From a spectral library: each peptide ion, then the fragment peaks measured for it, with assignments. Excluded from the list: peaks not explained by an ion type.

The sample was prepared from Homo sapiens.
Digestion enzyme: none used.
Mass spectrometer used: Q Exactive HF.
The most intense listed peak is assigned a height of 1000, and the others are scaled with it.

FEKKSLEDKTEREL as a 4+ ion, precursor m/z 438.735
(243.134, 99) y2-H2O+; (249.123, 475) a2+; (277.118, 162) b2+; (324.172, 89) y5++
(388.217, 213) y6++; (417.246, 316) y3+; (423.223, 128) b7-NH3++; (434.232, 228) p-H2O++++
(434.479, 167) p-NH3++++; (436.728, 96) y7-H2O++; (445.734, 259) y7++; (486.258, 135) internal LEDK
(489.256, 106) b8++; (492.604, 222) y12+++; (501.249, 381) y8-H2O++; (510.256, 277) y8++
(528.283, 90) y4-H2O+; (533.302, 86) b4+; (535.620, 123) y13+++; (546.290, 569) y4+
(553.295, 110) b9++; (566.797, 194) y9++; (601.308, 160) y10-H2O++; (610.314, 467) y10++
(629.319, 124) y5-H2O+; (647.337, 1000) y5+; (665.353, 132) y11-H2O++; (674.362, 439) y11++
(775.432, 145) y6+; (890.467, 132) y7+; (1019.488, 94) y8+
Reliability: secure, 99%

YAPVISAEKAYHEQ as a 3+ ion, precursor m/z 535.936
(130.049, 101) y1-NH3+; (136.076, 1000) imm Y; (147.076, 114) y1+; (169.133, 654) internal PV-CO
(185.165, 80) internal VI-CO; (197.128, 539) internal PV; (201.124, 57) internal IS; (207.113, 713) a2+
(213.160, 37) internal VI; (235.107, 203) b2+; (258.105, 132) y2-H2O+; (276.118, 29) y2+
(301.130, 34) internal YH; (310.212, 92) internal PVI; (413.176, 138) y3+; (457.902, 244) y12+++
(468.284, 29) internal PVISA; (488.234, 59) y8++; (500.259, 36) internal KAYH; (531.747, 167) y9++
(576.236, 81) y4+; (579.289, 50) y10-H2O++; (579.781, 39) y10-NH3++; (588.289, 329) y10++
(597.316, 39) b11++; (629.304, 66) y11-NH3++; (637.821, 129) y11++; (647.279, 160) y5+
(686.350, 202) y12++; (775.369, 87) y6+; (904.419, 67) y7+; (975.463, 89) y8+
(1062.485, 238) y9+; (1175.575, 133) y10+
Reliability: secure, 99%

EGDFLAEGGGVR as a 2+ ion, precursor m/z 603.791
(84.045, 15) imm E-H2O; (86.097, 49) imm L/I; (88.040, 50) imm D; (102.055, 33) a1+
(120.081, 529) imm F; (157.135, 11) internal LA-CO; (159.077, 15) a2+; (169.061, 52) b2-H2O+
(175.119, 77) y1+; (185.129, 21) internal LA; (187.073, 21) b2+; (201.087, 14) internal AE
(233.165, 53) internal FL-CO; (235.108, 62) internal DF-CO; (261.160, 44) internal FL; (263.103, 43) internal DF
(271.141, 10) internal GGGV; (284.087, 201) b3-H2O+; (302.098, 172) b3+; (314.183, 21) y3-NH3+
(320.124, 49) internal GDF; (331.210, 15) y3+; (371.196, 13) y8-NH3++; (376.188, 13) internal DFL
(388.229, 47) y4+; (421.173, 84) a4+; (428.228, 21) y5-NH3+; (431.156, 157) b4-H2O+
(433.207, 22) internal GDFL; (445.252, 373) y5+; (449.167, 38) b4+; (534.254, 30) a5+
(544.242, 57) b5-H2O+; (556.288, 32) y6-H2O+; (562.257, 19) b5+; (574.294, 377) y6+
(615.282, 14) b6-H2O+; (627.317, 25) y7-H2O+; (628.307, 26) y7-NH3+; (645.331, 1000) y7+
(740.406, 10) y8-H2O+; (758.415, 381) y8+; (905.484, 98) y9+; (1020.519, 34) y10+
(1077.532, 15) y11+
Reliability: secure, 99%